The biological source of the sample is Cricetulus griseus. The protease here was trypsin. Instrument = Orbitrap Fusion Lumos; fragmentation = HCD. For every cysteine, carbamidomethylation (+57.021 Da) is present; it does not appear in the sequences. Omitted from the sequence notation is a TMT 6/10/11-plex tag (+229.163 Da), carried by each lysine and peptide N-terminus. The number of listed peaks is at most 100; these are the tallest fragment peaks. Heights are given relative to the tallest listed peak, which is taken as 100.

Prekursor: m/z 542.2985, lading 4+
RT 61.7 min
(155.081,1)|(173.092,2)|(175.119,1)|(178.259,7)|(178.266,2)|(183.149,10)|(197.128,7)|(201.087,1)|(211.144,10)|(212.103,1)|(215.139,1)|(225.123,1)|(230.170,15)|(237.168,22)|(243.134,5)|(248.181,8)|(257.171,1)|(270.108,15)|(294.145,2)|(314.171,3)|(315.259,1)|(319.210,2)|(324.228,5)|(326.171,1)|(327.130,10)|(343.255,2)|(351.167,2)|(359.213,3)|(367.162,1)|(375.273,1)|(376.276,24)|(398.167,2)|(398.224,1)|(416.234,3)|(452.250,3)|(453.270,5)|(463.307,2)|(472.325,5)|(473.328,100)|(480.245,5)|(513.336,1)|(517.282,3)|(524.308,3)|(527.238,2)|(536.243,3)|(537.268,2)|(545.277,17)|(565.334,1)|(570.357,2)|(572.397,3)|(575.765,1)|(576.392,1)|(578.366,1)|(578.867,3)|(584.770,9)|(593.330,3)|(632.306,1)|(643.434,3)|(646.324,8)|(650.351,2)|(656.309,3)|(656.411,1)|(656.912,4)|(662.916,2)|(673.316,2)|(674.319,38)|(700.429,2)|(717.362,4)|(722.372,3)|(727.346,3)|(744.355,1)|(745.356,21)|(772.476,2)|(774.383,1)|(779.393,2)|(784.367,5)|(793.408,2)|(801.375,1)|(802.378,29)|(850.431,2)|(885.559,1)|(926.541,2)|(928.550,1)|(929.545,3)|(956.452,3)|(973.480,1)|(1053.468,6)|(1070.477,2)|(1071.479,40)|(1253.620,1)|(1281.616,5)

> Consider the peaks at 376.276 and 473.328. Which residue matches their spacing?
A residue mass of 97.053, that of proline (P), matches the observed gap of 97.052.

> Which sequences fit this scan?
1. EGEEAGPGDPLLEAVPK	very high

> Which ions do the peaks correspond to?
  155.08 internal-GP
  173.09 internal-EA-CO
  183.15 internal-PL-CO
  197.13 internal-VP
  201.09 internal-EA
  211.14 internal-PL
  212.10 internal-GPG
  215.14 internal-LE-CO
  225.12 internal-LE-H2O
  230.17 whole tag
  237.17 y_2++
  243.13 internal-LE
  270.11 internal-PGD
  314.17 internal-LEA
  324.23 internal-PLL
  326.17 internal-DPL
  327.13 internal-GPGD
  359.21 b_1
  367.16 internal-PGDP
  376.28 y_1
  398.22 b_2-H2O
  416.23 b_2
  453.27 internal-PLLE
  473.33 y_2
  480.25 internal-PGDPL
  517.28 a_3
  524.31 internal-PLLEA
  545.28 b_3
  572.40 y_3
  593.33 internal-PGDPLL
  643.43 y_4
  646.32 a_4
  656.31 b_4-H2O
  674.32 b_4
  717.36 a_5
  727.35 b_5-H2O
  745.36 b_5
  772.48 y_5
  774.38 a_6
  784.37 b_6-H2O
  802.38 b_6
  885.56 y_6
  956.45 b_8
  1053.47 b_9-H2O
  1071.48 b_9
  1253.62 a_11
  1281.62 b_11

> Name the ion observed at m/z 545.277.
m/z 545.277 corresponds to b_3, i.e. the first 3 residues (EGE), charge 1+.

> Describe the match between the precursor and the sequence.
A theoretical m/z of 542.2978 puts the error at +1.3 ppm.

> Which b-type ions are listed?
b1, b2, b3, b4, b5, b6, b8, b9 and b11.

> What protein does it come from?
Hsp90 co-chaperone Cdc37 (Cdc37, A0A9J7GWX8), residues 403 to 419 (not unique: other genes encoding it, 1).